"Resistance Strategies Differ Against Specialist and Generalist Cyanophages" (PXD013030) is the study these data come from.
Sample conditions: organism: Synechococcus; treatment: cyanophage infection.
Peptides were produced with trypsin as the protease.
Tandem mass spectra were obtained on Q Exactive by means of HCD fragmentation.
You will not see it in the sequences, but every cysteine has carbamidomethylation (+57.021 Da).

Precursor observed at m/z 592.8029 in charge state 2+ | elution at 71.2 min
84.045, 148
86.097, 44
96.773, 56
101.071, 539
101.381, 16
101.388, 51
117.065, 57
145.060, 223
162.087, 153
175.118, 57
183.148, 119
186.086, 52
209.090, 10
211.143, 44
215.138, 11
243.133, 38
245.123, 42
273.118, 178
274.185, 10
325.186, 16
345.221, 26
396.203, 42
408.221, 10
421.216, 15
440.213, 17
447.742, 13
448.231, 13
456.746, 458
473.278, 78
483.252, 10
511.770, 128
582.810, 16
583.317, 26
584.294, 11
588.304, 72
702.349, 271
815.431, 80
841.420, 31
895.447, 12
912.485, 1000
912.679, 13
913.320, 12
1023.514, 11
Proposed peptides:
1. SGQPINDQAVR, probability 99%
Chemical formula: C48H81N17O18
Precursor error: -2.8 ppm
Explained intensity: 88%
Cleavages seen: 9 of 10
Residues whose order the peaks leave open: S1-G2
Ions assigned:
  912.485 y(8)
  101.071 immonium Q
  456.746 y(8) 2+
  702.349 y(6)
  145.060 b(2)
  273.118 b(3)
  84.045 immonium Q-NH3
  511.770 y(9)-H2O 2+
  183.148 int(PI-CO)
  815.431 y(7)
  473.278 y(4)
  588.304 y(5)
  175.118 y(1)
  117.065 a(2)
  186.086 int(GQ)
  211.143 int(PI)
  86.097 immonium L/I
  245.123 a(3)
  345.221 y(3)
  440.213 int(PIND)
  325.186 int(PIN)
  447.742 y(8)-H2O 2+
  448.231 y(8)-NH3 2+
  1023.514 y(9)-NH3
  584.294 precursor-NH3 2+
  408.221 y(7) 2+
  274.185 y(2)
  483.252 b(5)